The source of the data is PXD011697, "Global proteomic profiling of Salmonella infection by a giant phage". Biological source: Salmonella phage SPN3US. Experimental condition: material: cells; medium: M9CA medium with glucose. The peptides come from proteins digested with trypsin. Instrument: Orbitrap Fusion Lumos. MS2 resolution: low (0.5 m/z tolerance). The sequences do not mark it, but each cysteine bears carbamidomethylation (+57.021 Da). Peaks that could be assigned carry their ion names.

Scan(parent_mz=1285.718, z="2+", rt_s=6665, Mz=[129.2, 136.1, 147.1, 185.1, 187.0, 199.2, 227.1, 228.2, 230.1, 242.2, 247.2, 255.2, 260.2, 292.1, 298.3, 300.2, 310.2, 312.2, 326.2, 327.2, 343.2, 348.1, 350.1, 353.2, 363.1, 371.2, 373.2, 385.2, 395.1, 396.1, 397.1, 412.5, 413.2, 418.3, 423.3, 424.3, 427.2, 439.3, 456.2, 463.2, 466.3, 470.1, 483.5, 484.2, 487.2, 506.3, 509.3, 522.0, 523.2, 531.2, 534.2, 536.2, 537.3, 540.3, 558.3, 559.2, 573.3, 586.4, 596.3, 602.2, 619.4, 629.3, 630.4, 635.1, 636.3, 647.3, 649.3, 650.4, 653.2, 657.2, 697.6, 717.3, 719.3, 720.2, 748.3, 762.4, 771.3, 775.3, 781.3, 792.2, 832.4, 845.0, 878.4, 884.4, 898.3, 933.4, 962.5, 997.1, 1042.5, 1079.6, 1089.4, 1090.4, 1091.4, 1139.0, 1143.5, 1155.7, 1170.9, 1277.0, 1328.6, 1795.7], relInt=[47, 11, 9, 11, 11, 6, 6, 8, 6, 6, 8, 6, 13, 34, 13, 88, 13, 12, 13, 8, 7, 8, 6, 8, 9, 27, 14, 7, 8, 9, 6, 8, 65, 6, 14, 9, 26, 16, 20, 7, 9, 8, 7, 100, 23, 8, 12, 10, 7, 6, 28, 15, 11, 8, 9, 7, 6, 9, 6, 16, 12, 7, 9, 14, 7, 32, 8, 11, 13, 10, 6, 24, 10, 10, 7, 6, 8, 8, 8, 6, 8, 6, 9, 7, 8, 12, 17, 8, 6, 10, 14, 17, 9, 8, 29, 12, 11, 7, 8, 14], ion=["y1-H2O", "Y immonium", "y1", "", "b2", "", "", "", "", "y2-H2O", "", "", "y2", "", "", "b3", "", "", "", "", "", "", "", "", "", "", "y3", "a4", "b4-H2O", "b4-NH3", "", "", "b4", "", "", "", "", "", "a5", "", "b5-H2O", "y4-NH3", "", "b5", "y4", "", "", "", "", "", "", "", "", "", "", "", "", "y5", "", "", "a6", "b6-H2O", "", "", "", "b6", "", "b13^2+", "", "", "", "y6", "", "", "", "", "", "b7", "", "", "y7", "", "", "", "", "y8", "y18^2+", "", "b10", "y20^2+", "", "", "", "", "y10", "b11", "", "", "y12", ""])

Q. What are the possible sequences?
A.
  DALLAYKPGILSGQPLTDMVNLLK, probability 99%

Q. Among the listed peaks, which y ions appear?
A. y1, y2, y3, y4, y5, y6, y7, y8, y10, y12, y18 and y20.

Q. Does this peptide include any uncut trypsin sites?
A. No missed cleavages.

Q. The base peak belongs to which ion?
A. The ion observed at m/z 484.2 is b5. It represents the first 5 residues (DALLA), charge 1+.